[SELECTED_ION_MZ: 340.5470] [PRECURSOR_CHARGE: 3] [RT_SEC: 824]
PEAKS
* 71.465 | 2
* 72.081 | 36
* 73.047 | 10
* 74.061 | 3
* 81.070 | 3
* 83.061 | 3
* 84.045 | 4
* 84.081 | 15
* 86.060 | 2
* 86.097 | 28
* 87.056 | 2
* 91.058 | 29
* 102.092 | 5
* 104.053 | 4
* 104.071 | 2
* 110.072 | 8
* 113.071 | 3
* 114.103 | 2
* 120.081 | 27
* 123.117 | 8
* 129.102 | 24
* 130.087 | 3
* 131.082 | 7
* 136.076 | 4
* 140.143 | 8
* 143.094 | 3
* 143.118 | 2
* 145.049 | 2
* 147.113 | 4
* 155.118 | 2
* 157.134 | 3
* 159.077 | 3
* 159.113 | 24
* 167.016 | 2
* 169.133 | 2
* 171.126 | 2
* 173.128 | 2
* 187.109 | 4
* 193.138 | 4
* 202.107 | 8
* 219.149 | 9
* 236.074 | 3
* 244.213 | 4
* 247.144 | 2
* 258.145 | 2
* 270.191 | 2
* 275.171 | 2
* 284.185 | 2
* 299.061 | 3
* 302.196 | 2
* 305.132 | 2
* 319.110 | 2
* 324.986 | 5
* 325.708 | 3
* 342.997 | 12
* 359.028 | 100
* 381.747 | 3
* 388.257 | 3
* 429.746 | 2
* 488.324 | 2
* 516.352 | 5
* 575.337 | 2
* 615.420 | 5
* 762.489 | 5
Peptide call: ASVFVKLQK (confidence 99%)
Molecular formula: C48H82N12O12; Mass error: +1.6 ppm; Matched intensity: 37%; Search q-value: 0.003
Fragment assignments: 72.081: Imm-V, 86.097: Imm-L/I, 120.081: Imm-F, 129.102: y1-18, 84.081: Imm-K-17, 131.082: a2, 615.420: y5, 762.489: y6, 516.352: y4, 84.045: Imm-Q-17, 147.113: y1, 381.747: y6^2+, 130.087: y1-17, 388.257: y3, 74.061: y1^2+, 159.077: b2, 258.145: b3, 488.324: int(FVKL), 275.171: y2

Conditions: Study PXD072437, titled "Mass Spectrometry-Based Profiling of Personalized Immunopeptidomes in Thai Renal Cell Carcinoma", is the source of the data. Species sampled: Homo sapiens. Recorded for this sample: material: kidney tumour tissue; clinical group: renal cell carcinoma; extract: HLA class I immunopeptides (W6/32 immunoprecipitation); fraction: 2. A protease was not used on the sample before the peptides were measured. Data acquired on Q Exactive HF.